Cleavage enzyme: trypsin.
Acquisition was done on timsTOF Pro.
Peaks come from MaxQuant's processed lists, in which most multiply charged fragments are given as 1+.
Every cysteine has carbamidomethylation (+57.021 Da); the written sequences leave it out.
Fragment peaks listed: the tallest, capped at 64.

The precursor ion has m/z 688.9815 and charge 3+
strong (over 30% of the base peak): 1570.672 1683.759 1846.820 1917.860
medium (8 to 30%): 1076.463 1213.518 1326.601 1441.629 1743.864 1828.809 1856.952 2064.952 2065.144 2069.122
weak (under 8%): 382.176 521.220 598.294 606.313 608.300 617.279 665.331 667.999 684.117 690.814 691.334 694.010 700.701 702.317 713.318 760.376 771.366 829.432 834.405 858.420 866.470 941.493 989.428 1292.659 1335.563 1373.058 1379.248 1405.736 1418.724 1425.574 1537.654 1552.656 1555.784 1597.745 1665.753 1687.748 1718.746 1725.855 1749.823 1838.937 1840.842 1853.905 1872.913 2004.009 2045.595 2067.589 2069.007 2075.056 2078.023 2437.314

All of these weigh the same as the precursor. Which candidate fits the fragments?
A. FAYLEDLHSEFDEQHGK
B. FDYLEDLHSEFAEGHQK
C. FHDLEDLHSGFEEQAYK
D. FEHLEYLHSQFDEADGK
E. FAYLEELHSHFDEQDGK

A
Ion matches (b and y): 12 for A, 2 for B, 2 for C, 1 for D and 6 for E.

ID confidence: 99%
Peak assignments:
598.294	y5
713.318	y6
989.428	y8
1076.463	y9
1213.518	y10
1326.601	y11
1441.629	y12
1570.672	y13
1683.759	y14
1846.820	y15
1917.860	y16
382.176	b3
1552.656	y13-H2O
1665.753	y14-H2O
1828.809	y15-H2O
834.405	b7-H2O
521.220	int. YLED